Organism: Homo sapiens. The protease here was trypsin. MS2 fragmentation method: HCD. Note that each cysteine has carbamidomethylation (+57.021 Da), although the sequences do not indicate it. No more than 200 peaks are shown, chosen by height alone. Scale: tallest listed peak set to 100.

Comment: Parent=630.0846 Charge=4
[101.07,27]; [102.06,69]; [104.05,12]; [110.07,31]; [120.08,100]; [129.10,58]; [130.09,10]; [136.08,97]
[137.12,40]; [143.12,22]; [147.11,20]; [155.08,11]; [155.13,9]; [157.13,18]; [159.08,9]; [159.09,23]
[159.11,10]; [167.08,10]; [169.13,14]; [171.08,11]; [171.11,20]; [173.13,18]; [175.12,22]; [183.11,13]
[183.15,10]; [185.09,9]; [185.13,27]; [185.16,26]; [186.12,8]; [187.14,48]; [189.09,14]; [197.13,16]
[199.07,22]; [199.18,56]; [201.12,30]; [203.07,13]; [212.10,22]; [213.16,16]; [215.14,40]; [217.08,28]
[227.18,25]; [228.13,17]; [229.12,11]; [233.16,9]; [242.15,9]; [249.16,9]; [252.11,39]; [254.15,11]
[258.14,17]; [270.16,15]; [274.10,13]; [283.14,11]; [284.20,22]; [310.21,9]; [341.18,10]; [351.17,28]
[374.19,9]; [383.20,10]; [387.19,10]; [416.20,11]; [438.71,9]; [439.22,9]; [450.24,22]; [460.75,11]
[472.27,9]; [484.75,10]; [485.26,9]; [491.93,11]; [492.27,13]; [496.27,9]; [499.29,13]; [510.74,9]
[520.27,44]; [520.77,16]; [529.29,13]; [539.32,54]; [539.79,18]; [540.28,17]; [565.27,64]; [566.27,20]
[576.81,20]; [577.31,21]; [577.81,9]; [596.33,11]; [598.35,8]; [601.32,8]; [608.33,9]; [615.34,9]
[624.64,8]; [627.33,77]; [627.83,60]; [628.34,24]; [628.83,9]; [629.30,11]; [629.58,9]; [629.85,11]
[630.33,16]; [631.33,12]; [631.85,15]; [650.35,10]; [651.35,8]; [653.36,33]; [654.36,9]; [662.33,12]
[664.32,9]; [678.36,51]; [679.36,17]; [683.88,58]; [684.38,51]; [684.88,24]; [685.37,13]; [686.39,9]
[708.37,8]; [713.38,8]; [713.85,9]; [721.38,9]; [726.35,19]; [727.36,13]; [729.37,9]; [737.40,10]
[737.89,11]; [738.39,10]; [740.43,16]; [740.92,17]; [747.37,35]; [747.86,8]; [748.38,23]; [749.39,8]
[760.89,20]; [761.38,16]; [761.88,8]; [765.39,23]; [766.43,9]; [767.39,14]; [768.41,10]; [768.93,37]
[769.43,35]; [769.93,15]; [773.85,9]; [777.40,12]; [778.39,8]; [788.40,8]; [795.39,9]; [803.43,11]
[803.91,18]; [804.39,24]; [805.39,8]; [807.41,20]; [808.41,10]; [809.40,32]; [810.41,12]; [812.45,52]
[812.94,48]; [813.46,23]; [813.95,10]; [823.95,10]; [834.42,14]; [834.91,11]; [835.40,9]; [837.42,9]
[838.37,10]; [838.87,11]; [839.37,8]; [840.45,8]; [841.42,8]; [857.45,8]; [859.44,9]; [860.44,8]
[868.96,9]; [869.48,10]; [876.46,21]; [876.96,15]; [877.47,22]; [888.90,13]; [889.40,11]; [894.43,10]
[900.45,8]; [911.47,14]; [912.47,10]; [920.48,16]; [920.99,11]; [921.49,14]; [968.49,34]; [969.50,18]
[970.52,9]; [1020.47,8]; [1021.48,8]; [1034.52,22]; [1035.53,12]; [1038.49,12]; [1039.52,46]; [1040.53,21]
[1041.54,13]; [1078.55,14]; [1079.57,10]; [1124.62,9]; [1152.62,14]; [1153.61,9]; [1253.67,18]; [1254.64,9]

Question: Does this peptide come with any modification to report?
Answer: Nope.

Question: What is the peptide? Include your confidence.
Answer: NHVVDISESGLITIAGGKWTTYR
Estimated confidence: secure, 99%

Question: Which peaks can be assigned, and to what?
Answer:
  175.12 y1
  439.22 y3
  540.28 y4
  726.35 y5
  911.47 y7
  968.49 y8
  484.75 y8²⁺
  1039.52 y9
  520.27 y9²⁺
  1152.62 y10
  576.81 y10²⁺
  1253.67 y11
  627.33 y11²⁺
  683.88 y12²⁺
  768.93 y14²⁺
  812.45 y15²⁺
  920.48 y17²⁺
  252.11 b2
  351.17 b3
  450.24 b4
  565.27 b5
  283.14 b5²⁺
  678.36 b6
  765.39 b7
  383.20 b7²⁺
  894.43 b8
  1038.49 b10
  837.42 y6-NH3
  747.37 b7-H2O
  374.19 b7-H2O²⁺
  438.71 b8-H2O²⁺
  1020.47 b10-H2O
  510.74 b10-H2O²⁺
  737.40 a7
  242.15 int. IAG
  258.14 int. SGL
  274.10 int. ESG
  284.20 int. GLI
  387.19 int. ESGL
  102.06 Imm-E
  110.07 Imm-H
  136.08 Imm-Y
  159.09 Imm-W
  520.77 y9²⁺+i
  566.27 b5+i
  577.31 y10²⁺+i
  577.81 y10²⁺+2i
  627.83 y11²⁺+i
  628.34 y11²⁺+2i
  679.36 b6+i
  684.38 y12²⁺+i
  684.88 y12²⁺+2i
  727.36 y5+i
  748.38 b7-H2O+i
  749.39 b7-H2O+2i
  769.43 y14²⁺+i
  769.93 y14²⁺+2i
  812.94 y15²⁺+i
  912.47 y7+i
  920.99 y17²⁺+i
  921.49 y17²⁺+2i
  969.50 y8+i
  1021.48 b10-H2O+i
  1040.53 y9+i
  1153.61 y10+i